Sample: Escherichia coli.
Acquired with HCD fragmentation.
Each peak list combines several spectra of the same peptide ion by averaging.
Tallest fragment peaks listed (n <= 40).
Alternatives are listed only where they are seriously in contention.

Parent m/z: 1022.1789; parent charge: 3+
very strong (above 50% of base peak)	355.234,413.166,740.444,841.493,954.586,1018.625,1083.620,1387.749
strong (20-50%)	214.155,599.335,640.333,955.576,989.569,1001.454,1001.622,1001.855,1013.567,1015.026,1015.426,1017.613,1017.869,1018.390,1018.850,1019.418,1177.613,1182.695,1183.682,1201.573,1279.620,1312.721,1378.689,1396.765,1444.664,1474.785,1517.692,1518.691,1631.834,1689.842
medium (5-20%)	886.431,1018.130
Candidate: YQNTNIEGIYAVGDN(+0.98)TGAVELTPVAVAAGR, 25%; or YQN(+0.98)TNIEGIYAVGDNTGAVELTPVAVAAGR, 15%; or YQNTN(+0.98)IEGIYAVGDNTGAVELTPVAVAAGR, 15%
Too few site-determining ions to place the modification firmly.
Fragment annotation (best match): 740.444 -> y(8); 841.493 -> y(9); 954.586 -> y(10); 955.576 -> y(10) M+1; 1083.620 -> y(11); 1182.695 -> y(12); 1183.682 -> y(12) M+1; 1378.689 -> y(28)-NH3(2+)